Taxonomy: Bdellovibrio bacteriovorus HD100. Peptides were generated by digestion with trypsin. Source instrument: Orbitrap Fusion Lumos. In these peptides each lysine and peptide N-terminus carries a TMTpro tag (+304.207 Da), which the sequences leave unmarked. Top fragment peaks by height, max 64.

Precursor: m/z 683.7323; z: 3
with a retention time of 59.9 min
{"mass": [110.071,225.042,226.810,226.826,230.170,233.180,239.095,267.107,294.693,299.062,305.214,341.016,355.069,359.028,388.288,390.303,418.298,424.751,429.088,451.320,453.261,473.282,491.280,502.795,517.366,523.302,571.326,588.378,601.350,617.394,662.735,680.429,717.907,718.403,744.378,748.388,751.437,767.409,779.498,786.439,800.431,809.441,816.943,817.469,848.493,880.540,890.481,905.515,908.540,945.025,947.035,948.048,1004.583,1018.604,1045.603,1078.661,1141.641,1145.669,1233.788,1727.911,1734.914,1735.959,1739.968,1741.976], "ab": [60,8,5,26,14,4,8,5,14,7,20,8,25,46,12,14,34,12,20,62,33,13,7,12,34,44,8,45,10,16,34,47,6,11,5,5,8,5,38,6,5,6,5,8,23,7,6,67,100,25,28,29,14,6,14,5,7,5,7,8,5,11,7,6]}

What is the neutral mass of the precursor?
The neutral mass is 2048.175 Da, from (m/z − 1.00728) × 3.

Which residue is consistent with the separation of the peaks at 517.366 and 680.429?
The gap equals 163.063 and corresponds to tyrosine (Y), which has a residue mass of 163.063.

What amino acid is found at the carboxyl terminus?
K, that is, lysine.

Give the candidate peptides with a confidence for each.
1) IVYVEHVGPYHK (confident, 99%)

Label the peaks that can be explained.
mz,ion
451.320,y1+
588.378,y2+
294.693,y2++
751.437,y3+
848.493,y4+
424.751,y4++
905.515,y5+
453.261,y5++
1004.583,y6+
502.795,y6++
1141.641,y7+
571.326,y7++
418.298,b1+
517.366,b2+
680.429,b3+
779.498,b4+
908.540,b5+
1045.603,b6+
523.302,b6++
601.350,b8++
390.303,a1+
880.540,a5+
267.107,int. EH
110.071,H immonium
305.214,whole tag

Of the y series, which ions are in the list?
y1, y2, y3, y4, y5, y6 and y7.

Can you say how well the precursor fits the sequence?
A theoretical m/z of 683.7308 puts the error at +2.3 ppm.

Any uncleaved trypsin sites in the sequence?
No missed cleavages.